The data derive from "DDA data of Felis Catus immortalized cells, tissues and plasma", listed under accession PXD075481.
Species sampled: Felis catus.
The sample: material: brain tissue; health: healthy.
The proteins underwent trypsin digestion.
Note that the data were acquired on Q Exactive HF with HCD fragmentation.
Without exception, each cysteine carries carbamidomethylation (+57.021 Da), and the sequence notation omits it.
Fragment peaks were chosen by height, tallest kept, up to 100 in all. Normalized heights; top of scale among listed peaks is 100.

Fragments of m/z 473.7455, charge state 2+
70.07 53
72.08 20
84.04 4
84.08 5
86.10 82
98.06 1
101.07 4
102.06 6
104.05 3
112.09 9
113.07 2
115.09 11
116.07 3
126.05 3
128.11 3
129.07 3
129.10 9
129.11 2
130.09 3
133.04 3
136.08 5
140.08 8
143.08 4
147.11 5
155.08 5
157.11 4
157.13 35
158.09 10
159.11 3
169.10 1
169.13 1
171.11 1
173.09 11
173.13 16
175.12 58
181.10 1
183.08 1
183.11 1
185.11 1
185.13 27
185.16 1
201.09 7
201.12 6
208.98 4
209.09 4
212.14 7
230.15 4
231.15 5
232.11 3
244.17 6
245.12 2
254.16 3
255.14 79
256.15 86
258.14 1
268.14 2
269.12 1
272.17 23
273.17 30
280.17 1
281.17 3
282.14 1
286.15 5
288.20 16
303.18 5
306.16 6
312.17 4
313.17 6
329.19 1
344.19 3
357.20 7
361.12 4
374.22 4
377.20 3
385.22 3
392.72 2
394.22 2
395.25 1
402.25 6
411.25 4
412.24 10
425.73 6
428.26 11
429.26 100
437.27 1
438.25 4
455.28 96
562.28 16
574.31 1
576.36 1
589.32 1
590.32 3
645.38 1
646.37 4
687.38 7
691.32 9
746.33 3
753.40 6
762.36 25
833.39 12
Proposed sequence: LAAECVQR (high, 99%)
PTMs: only the fixed ones | Mass error: +6.6 ppm | Share of listed intensity explained: 32% | Backbone bonds with an ion: 7 of 7 | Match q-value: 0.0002 | Protein match: Nidogen 1 (NID1, A0ABI7YTU5) | Position in protein: 133-140 | Precursor neutral mass: 945.476 Da
Annotated peaks:
immonium L/I: 86.10
y1+: 175.12
a2+: 157.13
b2+: 185.13
y6+: 762.36
immonium V: 72.08
y4+: 562.28
y7+: 833.39
y1-NH3+: 158.09
y5+: 691.32
immonium R-NH3: 112.09
y3+: 402.25
immonium E: 102.06
y2-NH3+: 286.15
y2+: 303.18
immonium Q: 101.07
immonium E-H2O: 84.04
y1-H2O+: 157.11
internal-AEC: 361.12
immonium C(cam): 133.04
y3-NH3+: 385.22
immonium R: 129.11